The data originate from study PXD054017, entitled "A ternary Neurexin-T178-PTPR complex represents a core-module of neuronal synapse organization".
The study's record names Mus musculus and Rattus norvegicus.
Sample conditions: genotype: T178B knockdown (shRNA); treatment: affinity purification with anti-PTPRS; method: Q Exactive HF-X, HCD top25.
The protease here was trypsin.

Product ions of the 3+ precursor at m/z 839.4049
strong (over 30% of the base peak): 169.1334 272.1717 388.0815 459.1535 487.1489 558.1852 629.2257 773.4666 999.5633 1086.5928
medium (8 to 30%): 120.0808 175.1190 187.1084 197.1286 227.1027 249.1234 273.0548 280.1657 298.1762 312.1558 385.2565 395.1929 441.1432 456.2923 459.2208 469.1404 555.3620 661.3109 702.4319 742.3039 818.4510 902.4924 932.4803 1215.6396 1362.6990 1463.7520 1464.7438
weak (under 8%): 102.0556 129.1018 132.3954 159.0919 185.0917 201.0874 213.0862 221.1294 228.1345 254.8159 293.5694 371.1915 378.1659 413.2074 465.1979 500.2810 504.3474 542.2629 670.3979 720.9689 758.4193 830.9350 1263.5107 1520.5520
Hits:
1. C(+39.99)EDVAALDPVTFESPEAFVALPR (prob. 75%)
Observed mass: 2515.193 Da
Assignments:
y(1) +R	175.1190
y(2) +P	272.1717
y(3) +L	385.2565
y(4) +A	456.2923
y(5) +V	555.3620
y(6) +F	702.4319
y(7) +A	773.4666
y(9) +PE	999.5633
y(9)^2+	500.2810
y(10) +S	1086.5928
y(11) +E	1215.6396
y(12) +F	1362.6990
y(13) +T	1463.7520
b(2) +C(+39.99)E	273.0548
b(3) +D	388.0815
b(4) +V	487.1489
b(5) +A	558.1852
b(6) +A	629.2257
b(7) +L	742.3039
b(4)-H2O	469.1404
a(4)	459.1535
int PV-CO	169.1334
int SP	185.0917
int PV	197.1286
int EA	201.0874
int DP	213.0862
int TF-CO	221.1294
int PE	227.1027
int TF	249.1234
int PVT-H2O	280.1657
int PVT	298.1762
int DPV	312.1558
int AALD	371.1915
int TFE	378.1659
int TFES	465.1979
Imm-E	102.0556
Imm-F	120.0808
y(13) 13C	1464.7438